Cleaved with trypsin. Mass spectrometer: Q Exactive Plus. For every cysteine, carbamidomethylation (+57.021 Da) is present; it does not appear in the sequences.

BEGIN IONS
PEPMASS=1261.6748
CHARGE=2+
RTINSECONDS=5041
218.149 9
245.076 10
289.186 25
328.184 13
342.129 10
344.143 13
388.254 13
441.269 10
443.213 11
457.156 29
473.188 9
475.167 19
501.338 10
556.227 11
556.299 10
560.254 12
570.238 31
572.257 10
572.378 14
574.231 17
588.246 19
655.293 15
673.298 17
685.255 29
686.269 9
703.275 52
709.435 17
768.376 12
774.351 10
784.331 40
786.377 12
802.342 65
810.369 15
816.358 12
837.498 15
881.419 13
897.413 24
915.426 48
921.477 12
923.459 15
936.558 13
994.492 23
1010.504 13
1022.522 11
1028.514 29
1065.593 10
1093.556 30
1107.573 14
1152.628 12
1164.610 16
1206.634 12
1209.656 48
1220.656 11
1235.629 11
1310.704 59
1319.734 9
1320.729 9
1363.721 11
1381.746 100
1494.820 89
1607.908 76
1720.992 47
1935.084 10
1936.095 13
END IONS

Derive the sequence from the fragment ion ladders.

Converting the precursor at m/z 1261.6748 (2+) to neutral mass gives 2521.335 Da.

We read the y series from the C-terminus, starting from water plus a proton (19.018):
y2 218.149: +199.131 = possibly A + K
y3 289.186: +71.037 = A
y4 388.254: +99.068 = V
y5 501.338: +113.084 = L/I
y6 572.378: +71.040 = A
y7 709.435: +137.057 = H
y8 837.498: +128.063 = Q
y9 936.558: +99.060 = V
y10 1065.593: +129.035 = E
y11 1152.628: +87.035 = S
y12 1209.656: +57.028 = G
y13 1310.704: +101.048 = T
y14 1381.746: +71.042 = A
y15 1494.820: +113.074 = L/I
y16 1607.908: +113.088 = L/I
y17 1720.992: +113.084 = L/I
y19 1935.084: +214.092 = possibly D + V
From: last y ion; to: whole peptide (MH+); difference: 587.26 = a gap that this step does not resolve

b series, reading in from the N-terminus, initial value a proton (1.007):
b? 475.167: +474.160 = a gap that this step does not resolve
b? 588.246: +113.079 = L/I
b? 703.275: +115.029 = D
b? 802.342: +99.067 = V
b? 915.426: +113.084 = L/I
b? 1028.514: +113.088 = L/I

From these steps alone: [474.160 Da]LDVLLLATGSEVQHALVA[199.131 Da]. Each L may be isoleucine.

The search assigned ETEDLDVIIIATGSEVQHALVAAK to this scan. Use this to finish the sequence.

474.160 Da is ETED, whose residues add up to 474.160.
199.131 Da is AK, whose residues add up to 199.132.
Whole peptide: calculated 2521.328 Da, measured 2521.335.

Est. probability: 99%
Ions assigned: 1381.746: y14 | 1494.820: y15 | 1607.908: y16 | 802.342: b7 | 1310.704: y13 | 703.275: b6 | 1209.656: y12 | 915.426: b8 | 1720.992: y17 | 784.331: b7-H2O | 570.238: b5-H2O | 457.156: b4-H2O | 1028.514: b9 | 289.186: y3 | 897.413: b8-H2O | 588.246: b5 | 475.167: b4 | 709.435: y7 | 837.498: y8 | 572.378: y6 | 328.184: LDV internal | 936.558: y9 | 1010.504: b9-H2O | 1936.095: y19+i | 388.254: y4 | 344.143: DLD internal | 560.254: a5 | 1152.628: y11 | 1363.721: y14-H2O | 443.213: DLDV internal | 774.351: a7 | 342.129: b3-H2O | 245.076: ED internal | 1065.593: y10 | 501.338: y5 | 1935.084: y19 | 441.269: LDVI internal | 218.149: y2 | 473.188: EDLD internal